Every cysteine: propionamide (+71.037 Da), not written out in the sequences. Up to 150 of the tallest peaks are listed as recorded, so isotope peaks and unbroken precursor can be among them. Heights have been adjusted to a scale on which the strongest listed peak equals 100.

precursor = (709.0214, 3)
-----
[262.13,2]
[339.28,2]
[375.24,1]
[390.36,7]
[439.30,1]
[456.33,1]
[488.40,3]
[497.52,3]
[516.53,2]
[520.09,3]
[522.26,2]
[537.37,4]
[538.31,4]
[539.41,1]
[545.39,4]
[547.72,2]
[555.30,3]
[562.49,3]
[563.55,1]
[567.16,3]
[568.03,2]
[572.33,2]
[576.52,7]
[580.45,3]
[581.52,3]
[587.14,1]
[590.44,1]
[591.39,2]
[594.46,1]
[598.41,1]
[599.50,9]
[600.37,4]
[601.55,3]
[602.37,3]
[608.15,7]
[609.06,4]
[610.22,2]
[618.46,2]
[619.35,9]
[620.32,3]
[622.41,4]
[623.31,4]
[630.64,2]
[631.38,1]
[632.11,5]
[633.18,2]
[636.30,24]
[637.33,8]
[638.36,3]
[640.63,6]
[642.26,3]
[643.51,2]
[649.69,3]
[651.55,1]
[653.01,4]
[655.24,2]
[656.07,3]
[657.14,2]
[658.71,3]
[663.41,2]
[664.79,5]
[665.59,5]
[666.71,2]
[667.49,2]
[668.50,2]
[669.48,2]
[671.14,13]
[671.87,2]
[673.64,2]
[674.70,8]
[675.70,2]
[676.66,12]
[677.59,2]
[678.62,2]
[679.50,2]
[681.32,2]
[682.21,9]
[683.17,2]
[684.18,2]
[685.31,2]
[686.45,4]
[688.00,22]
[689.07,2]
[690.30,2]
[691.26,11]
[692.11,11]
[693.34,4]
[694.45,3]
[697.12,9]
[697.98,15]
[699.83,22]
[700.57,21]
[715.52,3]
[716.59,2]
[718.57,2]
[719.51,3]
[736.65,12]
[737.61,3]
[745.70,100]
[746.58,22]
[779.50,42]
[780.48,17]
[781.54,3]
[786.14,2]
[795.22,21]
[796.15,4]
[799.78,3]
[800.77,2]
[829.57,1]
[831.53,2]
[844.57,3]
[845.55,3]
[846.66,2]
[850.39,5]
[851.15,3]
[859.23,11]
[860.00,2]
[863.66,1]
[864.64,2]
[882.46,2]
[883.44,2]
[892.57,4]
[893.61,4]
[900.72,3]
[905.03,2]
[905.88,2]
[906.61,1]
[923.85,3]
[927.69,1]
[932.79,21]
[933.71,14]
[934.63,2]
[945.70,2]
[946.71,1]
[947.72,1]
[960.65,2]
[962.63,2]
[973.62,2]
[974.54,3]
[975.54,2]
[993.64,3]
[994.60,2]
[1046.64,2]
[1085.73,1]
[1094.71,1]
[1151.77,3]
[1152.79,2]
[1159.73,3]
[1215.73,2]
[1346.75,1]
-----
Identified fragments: 545.39: y5, 682.21: y6, 779.50: y7, 892.57: y8, 993.64: y9, 1151.77: y11, 576.52: y11²⁺, 697.12: y13²⁺, 745.70: y14²⁺, 795.22: y15²⁺, 859.23: y16²⁺, 932.79: y17²⁺, 671.14: y18³⁺, 262.13: b2, 537.37: b4, 636.30: b5, 974.54: b8, 688.00: y13-H2O²⁺, 736.65: y14-H2O²⁺, 619.35: b5-NH3, 620.32: b5-NH3+i, 637.33: b5+i, 683.17: y6+i, 780.48: y7+i, 975.54: b8+i, 994.60: y9+i, 1152.79: y11+i
Possible identities:
* NM(ox)M(ox)QVPLQGTTIPHDVVGR, probability 99%
PTMs: oxidation on M2 and oxidation on M3
Formula: C89H149N27O29S2
Calculated monoisotopic mass: 2124.0456 Da
Explained intensity: 46%
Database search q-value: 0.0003
Precursor neutral mass: 2124.042 Da
Residues whose order the peaks leave open: L7-Q8, G9-T10, D15-R19

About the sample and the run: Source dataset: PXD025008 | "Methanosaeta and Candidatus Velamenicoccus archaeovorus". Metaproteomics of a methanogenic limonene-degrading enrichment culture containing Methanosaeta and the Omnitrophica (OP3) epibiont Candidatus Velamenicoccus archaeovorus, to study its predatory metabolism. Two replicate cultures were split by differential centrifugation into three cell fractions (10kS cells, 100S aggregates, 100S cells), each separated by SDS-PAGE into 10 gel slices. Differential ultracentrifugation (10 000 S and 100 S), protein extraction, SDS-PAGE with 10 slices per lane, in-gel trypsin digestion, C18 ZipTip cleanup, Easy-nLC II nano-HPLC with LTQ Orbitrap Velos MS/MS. Recorded for this sample: run type: fraction series; organism: Methanosaeta and Candidatus Velamenicoccus archaeovorus (enrichment culture); material: cells; medium: methanogenic medium with limonene as carbon source; fraction: gel slice 10. Peptides were produced with trypsin as the protease. Instrument: LTQ Orbitrap Velos (fragmentation by CID). Fragment masses are of low resolution, good to about 0.5 m/z.